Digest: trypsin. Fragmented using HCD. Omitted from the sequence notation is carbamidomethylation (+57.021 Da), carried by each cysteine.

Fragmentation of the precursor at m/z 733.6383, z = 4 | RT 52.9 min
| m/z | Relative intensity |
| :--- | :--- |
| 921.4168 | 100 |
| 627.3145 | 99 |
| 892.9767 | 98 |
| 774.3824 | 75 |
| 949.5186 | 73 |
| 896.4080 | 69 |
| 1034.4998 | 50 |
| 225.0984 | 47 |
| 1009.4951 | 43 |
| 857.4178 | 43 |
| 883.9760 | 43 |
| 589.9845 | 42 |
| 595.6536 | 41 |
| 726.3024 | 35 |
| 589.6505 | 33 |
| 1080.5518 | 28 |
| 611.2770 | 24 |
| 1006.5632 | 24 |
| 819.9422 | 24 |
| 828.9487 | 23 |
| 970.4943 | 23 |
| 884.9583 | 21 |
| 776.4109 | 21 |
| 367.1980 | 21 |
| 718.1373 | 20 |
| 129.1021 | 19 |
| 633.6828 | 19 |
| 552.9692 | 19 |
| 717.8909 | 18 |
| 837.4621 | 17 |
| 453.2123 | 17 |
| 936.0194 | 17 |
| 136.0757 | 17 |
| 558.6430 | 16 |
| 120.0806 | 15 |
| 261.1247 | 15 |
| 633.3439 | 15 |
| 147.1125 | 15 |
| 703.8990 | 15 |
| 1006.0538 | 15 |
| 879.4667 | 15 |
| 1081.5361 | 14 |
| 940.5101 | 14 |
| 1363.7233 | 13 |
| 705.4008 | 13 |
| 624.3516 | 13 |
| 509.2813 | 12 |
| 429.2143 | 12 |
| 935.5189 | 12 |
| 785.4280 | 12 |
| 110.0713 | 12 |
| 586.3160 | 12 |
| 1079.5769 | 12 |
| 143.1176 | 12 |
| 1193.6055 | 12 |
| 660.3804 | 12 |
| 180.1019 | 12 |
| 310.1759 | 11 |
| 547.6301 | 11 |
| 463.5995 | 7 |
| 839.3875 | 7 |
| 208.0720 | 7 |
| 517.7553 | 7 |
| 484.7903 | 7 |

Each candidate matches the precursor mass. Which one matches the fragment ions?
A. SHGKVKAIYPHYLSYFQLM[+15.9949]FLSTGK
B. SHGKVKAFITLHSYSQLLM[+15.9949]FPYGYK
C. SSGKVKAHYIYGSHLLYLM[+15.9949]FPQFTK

B fits best. Matches (b and y ions) = 4 for A, 22 for B and 2 for C.

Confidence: 0.99
Matched peaks:
110.0713 → imm. H
120.0806 → imm. F
129.1021 → y1-H2O
136.0757 → imm. Y
147.1125 → y1
225.0984 → b2
261.1247 → internal-LM[+15.9949]
310.1759 → y2
367.1980 → y3
484.7903 → b9²⁺
509.2813 → b5
517.7553 → y8²⁺
552.9692 → b15³⁺
595.6536 → b16³⁺
627.3145 → y5
633.3439 → b17³⁺
633.6828 → b17³⁺ isotope
660.3804 → b12²⁺
703.8990 → b13²⁺
774.3824 → y6
785.4280 → b14²⁺
819.9422 → b15-H2O²⁺
828.9487 → b15²⁺
857.4178 → y7-CH4SO
883.9760 → b16-H2O²⁺
892.9767 → b16²⁺
921.4168 → y7
940.5101 → b17-H2O²⁺
949.5186 → b17²⁺
1006.0538 → b18²⁺
1006.5632 → b18²⁺ isotope
1034.4998 → y8
1079.5769 → b19²⁺